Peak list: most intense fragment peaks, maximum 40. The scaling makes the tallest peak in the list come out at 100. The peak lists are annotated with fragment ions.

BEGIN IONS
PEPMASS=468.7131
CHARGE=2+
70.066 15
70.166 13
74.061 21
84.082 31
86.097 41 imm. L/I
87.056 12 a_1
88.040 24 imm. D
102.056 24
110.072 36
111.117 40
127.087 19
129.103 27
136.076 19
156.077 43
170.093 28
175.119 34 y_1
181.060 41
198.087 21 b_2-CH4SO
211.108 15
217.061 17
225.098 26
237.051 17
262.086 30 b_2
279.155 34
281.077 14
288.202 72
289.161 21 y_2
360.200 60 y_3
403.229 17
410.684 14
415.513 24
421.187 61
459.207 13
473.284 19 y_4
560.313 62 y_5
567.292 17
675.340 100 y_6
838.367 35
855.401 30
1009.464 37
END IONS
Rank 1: NM[+15.9949]DSLANR
Match probability: 99%
Modified residues: oxidation on M2
Monoisotopic mass: 935.4131 Da
Error: -1.5 ppm
Explained intensity: 35%
Backbone bonds with an ion: 6 of 7
Observed mass: 935.412 Da
Residues whose order the peaks leave open: N1-M2

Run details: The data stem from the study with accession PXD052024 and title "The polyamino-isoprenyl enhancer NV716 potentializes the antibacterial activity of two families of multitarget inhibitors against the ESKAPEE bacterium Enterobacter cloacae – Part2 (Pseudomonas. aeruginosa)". The analysed material came from Pseudomonas aeruginosa BWHPSA046. Experimental condition: strain: PAO1; material: total cell lysate; extract: streptavidin enrichment of desthiobiotin-clicked proteins. Proteins were digested with trypsin. The mass spectrometer used for acquisition was Q Exactive Plus. Where isotope peaks gave a fragment's charge, it was converted to its singly charged m/z.